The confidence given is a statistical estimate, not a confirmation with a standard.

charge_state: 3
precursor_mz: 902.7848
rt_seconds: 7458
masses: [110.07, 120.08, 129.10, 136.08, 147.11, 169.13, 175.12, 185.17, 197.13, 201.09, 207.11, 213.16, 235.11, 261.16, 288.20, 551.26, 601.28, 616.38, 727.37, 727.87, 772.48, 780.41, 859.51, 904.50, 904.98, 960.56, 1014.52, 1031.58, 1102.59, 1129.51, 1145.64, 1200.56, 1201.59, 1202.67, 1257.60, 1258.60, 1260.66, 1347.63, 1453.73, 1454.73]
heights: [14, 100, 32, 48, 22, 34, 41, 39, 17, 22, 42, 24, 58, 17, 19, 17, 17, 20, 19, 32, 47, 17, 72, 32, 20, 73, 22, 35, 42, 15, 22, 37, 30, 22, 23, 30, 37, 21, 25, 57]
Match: VLNC[Carbamidomethyl]DYHNLAFVDNATSGVNTILR
Conf.: high
Modified residues: carbamidomethylation on C4
Calculated monoisotopic mass: 2705.3231 Da
Precursor mass error: +3.5 ppm
Matched intensity: 49%
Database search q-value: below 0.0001
Neutral mass: 2705.333 Da
Stretches of unproven order: V1-L2, N3-L9, N14-A15, G18-V19, N20-I22
What each peak is: 110.07 Imm-H, 120.08 Imm-F, 136.08 Imm-Y, 175.12 y1, 185.17 a2, 213.16 b2, 288.20 y2, 616.38 y5, 772.48 y7, 780.41 y15-H2O²⁺, 859.51 y8, 960.56 y9, 1129.51 b9, 1145.64 y11, 1200.56 b10, 1260.66 y12, 1347.63 b11

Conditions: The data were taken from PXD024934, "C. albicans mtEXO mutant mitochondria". The origin of the sample is Candida albicans. Digestion: trypsin. Setup: LTQ Orbitrap Elite, HCD.